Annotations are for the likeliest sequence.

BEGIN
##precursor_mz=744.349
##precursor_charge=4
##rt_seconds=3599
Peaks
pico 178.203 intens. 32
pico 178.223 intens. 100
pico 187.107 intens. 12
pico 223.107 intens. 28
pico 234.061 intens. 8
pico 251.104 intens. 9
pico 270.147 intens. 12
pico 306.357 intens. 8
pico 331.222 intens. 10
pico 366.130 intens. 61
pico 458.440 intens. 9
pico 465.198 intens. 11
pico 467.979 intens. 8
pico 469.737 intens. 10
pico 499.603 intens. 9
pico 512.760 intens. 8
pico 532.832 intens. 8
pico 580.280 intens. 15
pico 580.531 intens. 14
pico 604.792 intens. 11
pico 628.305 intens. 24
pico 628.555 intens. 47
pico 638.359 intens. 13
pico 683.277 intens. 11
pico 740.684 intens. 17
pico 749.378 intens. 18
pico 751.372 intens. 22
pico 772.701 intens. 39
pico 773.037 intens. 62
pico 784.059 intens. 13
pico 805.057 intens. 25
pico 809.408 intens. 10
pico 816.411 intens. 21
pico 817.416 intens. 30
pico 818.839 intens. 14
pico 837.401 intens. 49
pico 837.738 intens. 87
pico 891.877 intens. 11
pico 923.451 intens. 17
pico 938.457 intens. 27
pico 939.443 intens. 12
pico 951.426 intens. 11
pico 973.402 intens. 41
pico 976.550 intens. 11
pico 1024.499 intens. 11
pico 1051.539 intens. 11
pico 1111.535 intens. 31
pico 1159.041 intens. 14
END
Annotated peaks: y2 +RR (331.222), y12++ (817.416), y14++ +PD (923.451), y18+++ (772.701), y19+++ +P (805.057), y20+++ +P (837.401), b2 +SY (251.104), b3 +D (366.130), b4 +V (465.198), a2 (223.107), internal PPM(+15.99)EPD (683.277), y18+++ isotope (773.037), y20+++ isotope (837.738)
Top hit: SYDVPPPPM(+15.99)EPDHPFYSNISK(+114.04)DRR (0.90)
Modified residues: oxidation on M9 and a diglycine remnant of ubiquitin on K21 | Chemical formula: C131H192N36O42S | Calculated mass: 2973.3716 Da | Explained intensity: 40% | Backbone bonds with an ion: 8 of 23

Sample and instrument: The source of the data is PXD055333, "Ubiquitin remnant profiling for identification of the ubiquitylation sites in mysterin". Species sampled: Homo sapiens. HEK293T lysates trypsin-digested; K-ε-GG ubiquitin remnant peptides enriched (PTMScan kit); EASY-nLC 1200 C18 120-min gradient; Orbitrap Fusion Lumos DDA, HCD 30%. Recorded for this sample: strain: HEK293T; material: cells; genotype: mysterin RING finger mutant (H4014N) overexpression; extract: K-ε-GG ubiquitin remnant peptide enrichment. The protease here was trypsin. Instrument: Orbitrap Fusion Lumos (fragmentation by HCD).